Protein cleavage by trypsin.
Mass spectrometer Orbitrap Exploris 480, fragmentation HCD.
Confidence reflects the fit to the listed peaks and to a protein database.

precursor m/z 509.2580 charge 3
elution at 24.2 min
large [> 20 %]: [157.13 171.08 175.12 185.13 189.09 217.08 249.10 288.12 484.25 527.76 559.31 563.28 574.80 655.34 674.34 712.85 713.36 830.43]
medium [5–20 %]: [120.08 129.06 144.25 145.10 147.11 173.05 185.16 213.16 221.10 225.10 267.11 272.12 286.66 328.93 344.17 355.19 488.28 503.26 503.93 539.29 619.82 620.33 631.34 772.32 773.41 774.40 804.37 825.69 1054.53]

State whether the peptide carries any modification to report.
No, nothing to report.

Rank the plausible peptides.
TDAIASHGVDAAIER (99%)

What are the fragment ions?
175.12 y1
488.28 y4
559.31 y5
674.34 y6
773.41 y7
830.43 y8
484.25 y9²⁺
1054.53 y10
527.76 y10²⁺
563.28 y11²⁺
619.82 y12²⁺
655.34 y13²⁺
712.85 y14²⁺
217.08 b2
288.12 b3
189.09 a2
503.26 p-H2O³⁺
157.13 AI-CO internal
185.13 AI internal
225.10 SH internal
620.33 y12²⁺ isotope

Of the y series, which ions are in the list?
y1, y4, y5, y6, y7, y8, y9, y10, y11, y12, y13 and y14.

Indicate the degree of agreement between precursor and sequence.
The theoretical value, m/z 509.2584, yields a relative error of -0.7 ppm.

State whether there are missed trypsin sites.
Count: 0.